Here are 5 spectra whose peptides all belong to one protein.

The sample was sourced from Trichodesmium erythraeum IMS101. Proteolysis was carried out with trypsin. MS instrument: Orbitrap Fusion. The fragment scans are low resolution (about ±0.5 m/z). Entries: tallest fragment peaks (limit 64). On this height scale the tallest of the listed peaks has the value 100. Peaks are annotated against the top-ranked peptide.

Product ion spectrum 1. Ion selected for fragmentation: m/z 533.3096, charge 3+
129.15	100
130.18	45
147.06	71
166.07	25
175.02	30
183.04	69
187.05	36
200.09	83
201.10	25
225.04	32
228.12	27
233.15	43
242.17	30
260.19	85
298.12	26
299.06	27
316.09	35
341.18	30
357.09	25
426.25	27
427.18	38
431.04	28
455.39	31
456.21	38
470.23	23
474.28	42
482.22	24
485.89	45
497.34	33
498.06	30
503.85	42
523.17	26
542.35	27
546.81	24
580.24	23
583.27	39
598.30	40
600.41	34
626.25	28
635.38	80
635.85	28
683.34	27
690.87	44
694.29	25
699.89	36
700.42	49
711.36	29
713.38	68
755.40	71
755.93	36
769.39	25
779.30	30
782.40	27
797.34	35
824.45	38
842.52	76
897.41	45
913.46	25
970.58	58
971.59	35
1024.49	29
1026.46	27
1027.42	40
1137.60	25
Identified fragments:
260.19,y2
200.09,b2
635.38,y11^2
842.52,y7
147.06,y1
183.04,b2-NH3
713.38,y6
970.58,y8
485.89,y8^2
699.89,y12^2
971.59,y8 13C
600.41,y5
242.17,y2-H2O
542.35,y9^2
First choice: AQEGELKELNLILK (confidence 0.99)

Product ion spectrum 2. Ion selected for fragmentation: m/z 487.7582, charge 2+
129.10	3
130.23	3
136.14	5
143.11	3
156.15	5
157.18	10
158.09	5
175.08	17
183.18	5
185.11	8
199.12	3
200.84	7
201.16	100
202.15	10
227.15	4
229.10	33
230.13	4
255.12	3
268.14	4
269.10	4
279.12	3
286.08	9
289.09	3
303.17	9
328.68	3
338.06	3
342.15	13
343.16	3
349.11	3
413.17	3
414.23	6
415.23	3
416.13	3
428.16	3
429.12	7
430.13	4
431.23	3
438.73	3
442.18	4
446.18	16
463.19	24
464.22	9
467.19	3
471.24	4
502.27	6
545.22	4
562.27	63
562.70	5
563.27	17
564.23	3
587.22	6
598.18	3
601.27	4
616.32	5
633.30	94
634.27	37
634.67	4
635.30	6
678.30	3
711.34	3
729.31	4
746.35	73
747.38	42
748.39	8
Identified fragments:
201.16,a2
633.30,y5
746.35,y6
562.27,y4
747.38,y6 13C
634.27,y5 13C
229.10,b2
463.19,y3
175.08,y1
446.18,y3-NH3
342.15,b3
157.18,y1-H2O
286.08,y2-NH3
303.17,y2
464.22,y3 13C
616.32,y5-NH3
545.22,y4-NH3
729.31,y6-NH3
413.17,b4
First choice: DILAVC[+57.0215]QR (confidence 0.99)

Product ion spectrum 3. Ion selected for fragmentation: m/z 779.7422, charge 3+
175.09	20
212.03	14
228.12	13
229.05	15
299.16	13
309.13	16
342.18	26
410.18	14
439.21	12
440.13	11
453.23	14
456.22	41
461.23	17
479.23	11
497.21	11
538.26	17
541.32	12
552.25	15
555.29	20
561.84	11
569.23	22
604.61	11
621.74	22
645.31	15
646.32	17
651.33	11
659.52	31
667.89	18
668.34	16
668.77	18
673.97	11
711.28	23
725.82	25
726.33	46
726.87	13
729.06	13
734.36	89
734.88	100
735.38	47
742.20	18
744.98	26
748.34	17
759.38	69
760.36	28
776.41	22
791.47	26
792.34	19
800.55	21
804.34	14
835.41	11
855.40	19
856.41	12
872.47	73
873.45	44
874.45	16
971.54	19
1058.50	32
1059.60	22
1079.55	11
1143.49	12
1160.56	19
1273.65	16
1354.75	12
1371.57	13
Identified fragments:
734.88,y13^2
872.47,y7
759.38,y6
873.45,y7 13C
456.22,b4
1058.50,y9
760.36,y6 13C
342.18,b3
1059.60,y9 13C
569.23,b5
175.09,y1
855.40,y7-NH3
1160.56,b11-H2O
971.54,y8
668.34,b6
1273.65,y11
645.31,y5
552.25,b5-NH3
228.12,b2
856.41,y7-NH3 13C
541.32,a5
439.21,b4-NH3
835.41,y15^2
651.33,b6-NH3
First choice: INNNLVTTPPNTSVLNNQVER (confidence 0.99)

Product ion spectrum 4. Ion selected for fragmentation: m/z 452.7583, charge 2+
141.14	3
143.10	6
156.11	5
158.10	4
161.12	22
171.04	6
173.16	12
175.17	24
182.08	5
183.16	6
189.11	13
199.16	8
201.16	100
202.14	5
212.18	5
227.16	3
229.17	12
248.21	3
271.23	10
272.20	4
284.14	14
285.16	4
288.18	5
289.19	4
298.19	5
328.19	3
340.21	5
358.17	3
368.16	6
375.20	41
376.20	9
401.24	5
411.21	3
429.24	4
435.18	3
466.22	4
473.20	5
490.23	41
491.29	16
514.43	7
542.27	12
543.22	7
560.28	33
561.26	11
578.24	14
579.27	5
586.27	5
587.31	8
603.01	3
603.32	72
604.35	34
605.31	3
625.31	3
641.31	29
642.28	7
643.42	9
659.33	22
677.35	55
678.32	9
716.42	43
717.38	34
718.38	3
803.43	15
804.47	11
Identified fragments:
603.32,y5
716.42,y6
375.20,y3
490.23,y4
604.35,y5 13C
175.17,y1
161.12,a2
491.29,y4 13C
803.43,y7
284.14,b3-H2O
189.11,b2
271.23,y2-NH3
376.20,y3 13C
171.04,b2-H2O
586.27,y5-NH3
288.18,y2
473.20,y4-NH3
158.10,y1-NH3
358.17,y3-NH3
First choice: TSLLDSIR (confidence 0.99)

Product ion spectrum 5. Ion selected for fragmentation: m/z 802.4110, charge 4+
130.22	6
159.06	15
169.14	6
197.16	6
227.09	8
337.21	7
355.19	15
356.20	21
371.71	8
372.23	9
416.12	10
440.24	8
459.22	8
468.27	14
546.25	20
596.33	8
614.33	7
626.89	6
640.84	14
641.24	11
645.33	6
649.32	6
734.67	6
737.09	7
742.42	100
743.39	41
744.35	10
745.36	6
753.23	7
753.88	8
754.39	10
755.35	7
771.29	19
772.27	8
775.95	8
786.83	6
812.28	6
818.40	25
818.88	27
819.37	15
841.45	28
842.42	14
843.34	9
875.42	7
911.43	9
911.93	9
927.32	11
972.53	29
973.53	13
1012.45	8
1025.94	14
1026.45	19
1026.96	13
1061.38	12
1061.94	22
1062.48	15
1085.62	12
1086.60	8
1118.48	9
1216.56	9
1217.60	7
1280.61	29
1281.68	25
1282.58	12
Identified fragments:
742.42,y7
743.39,y7 13C
972.53,y9
1280.61,b11
841.45,y8
818.88,b14^2
1061.94,b19^2
356.20,b3
546.25,y5
1026.45,b18^2
159.06,imm. W
468.27,b4-NH3
640.84,b11^2
842.42,y8 13C
973.53,y9 13C
1085.62,y10
911.43,b15^2
1118.48,b20^2
1086.60,y10 13C
753.88,b13^2
371.71,y7^2
459.22,y4
786.83,y15^2
645.33,y6
First choice: VKQELM[+15.9949]EHGLVPEEWGGDAIMVPVSAIQK (confidence 0.99)

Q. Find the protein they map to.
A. Translation initiation factor IF-2 (infB, Q10XM3).

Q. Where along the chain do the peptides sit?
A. DILAVCQR (21-28), INNNLVTTPPNTSVLNNQVER (108-128), TSLLDSIR (572-579), VKQELMEHGLVPEEWGGDAIMVPVSAIQK (681-709), AQEGELKELNLILK (850-863).

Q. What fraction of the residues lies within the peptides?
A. The peptides cover 80 of the 1059 residues, i.e. 8%.